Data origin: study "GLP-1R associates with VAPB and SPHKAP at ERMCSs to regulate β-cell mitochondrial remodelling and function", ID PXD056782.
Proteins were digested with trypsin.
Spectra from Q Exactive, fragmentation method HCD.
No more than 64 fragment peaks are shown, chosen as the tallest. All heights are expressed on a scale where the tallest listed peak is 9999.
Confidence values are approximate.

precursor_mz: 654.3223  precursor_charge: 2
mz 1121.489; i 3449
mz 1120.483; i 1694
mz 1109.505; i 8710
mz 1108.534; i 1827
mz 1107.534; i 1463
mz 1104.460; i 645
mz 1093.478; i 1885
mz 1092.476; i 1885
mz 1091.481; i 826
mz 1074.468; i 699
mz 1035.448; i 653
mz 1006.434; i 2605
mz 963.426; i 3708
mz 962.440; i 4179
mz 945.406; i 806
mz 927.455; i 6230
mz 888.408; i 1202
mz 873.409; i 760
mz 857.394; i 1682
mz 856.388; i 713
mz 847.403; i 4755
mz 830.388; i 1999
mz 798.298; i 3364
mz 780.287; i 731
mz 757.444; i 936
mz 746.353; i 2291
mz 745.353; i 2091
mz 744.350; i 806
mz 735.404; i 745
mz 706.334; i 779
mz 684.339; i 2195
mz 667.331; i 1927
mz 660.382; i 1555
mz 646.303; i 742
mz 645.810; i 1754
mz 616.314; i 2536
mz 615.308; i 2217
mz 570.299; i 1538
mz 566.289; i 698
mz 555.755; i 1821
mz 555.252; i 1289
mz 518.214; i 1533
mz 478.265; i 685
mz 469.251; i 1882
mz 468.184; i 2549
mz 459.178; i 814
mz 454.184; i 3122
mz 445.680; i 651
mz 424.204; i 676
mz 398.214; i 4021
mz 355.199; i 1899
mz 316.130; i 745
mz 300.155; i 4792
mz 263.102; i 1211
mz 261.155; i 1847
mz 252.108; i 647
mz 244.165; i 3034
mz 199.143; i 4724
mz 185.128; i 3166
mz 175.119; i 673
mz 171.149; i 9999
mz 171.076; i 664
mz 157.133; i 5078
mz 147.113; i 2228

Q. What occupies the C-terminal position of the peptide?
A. Lysine, written K.

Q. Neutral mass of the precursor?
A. Subtract 1.00728 from the m/z and multiply the result by 2: 1306.630 Da.

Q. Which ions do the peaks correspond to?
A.
y1 +K	147.11
y2 +N	261.16
y3 +H	398.21
y4 +A	469.25
y5 +T	570.30
y6 +N	684.34
y7 +Y	847.40
y7^2	424.20
y8 +D	962.44
y9 +F	1109.51
y9^2	555.25
b2 +VV	199.14
y8-NH3	945.41
y9-H2O	1091.48
y9-NH3	1092.48
a2	171.15
precursor-NH3^2	645.81
y9-NH3 isotope	1093.48

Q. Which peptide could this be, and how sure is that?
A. VVFDYNTAHNK (99%)